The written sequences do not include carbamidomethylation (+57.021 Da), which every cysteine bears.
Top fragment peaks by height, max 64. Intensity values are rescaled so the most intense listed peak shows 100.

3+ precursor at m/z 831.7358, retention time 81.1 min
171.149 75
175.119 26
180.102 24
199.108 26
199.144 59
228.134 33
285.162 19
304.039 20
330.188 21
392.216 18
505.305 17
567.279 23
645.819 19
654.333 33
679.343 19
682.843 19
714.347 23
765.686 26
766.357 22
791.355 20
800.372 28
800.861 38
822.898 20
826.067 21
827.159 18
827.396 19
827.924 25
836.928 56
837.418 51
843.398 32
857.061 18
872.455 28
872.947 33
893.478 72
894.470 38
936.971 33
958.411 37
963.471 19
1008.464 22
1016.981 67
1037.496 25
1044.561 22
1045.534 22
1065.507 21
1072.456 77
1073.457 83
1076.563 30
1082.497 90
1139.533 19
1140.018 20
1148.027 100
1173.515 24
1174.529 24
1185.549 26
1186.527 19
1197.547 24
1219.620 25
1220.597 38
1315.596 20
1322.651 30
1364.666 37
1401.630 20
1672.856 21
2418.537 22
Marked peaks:
  392.216 y4
  505.305 y5
  1672.856 y15
  836.928 y15^2
  872.455 y16^2
  936.971 y17^2
  1016.981 y18^2
  1082.497 y19^2
  1148.027 y20^2
  765.686 y20^3
  1197.547 y21^2
  199.144 b2
  330.188 b3
  827.924 y15-H2O^2
  1008.464 y18-NH3^2
  1139.533 y20-NH3^2
  171.149 a2
  826.067 p-NH3^3
Leading candidate: VVMMCEAPDHSKEDFVLLSGTK - probable
Mods: only the fixed ones
Elemental formula: C107H173N27O35S3
Precursor mass error: +4.3 ppm
Intensity explained: 35%
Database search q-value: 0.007
Measured neutral mass: 2492.186 Da
Order taken from the database: P8-L17, S19-K22

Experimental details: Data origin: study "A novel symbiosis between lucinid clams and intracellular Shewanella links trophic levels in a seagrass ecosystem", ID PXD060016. Gill proteins extracted in SDT buffer and digested with trypsin by FASP; 800 ng of peptides separated on a 75 cm C18 column with a 140 min gradient; Q Exactive HF data-dependent top-15 HCD acquisition. Sample conditions: organism: Loripes orbiculatus with symbionts (Candidatus Thiodiazotropha taylori, Shewanella sp.); material: gill tissue; setting: intertidal seagrass sediment. Proteolytic enzyme: trypsin. The instrument was Q Exactive HF, and the fragmentation method was HCD.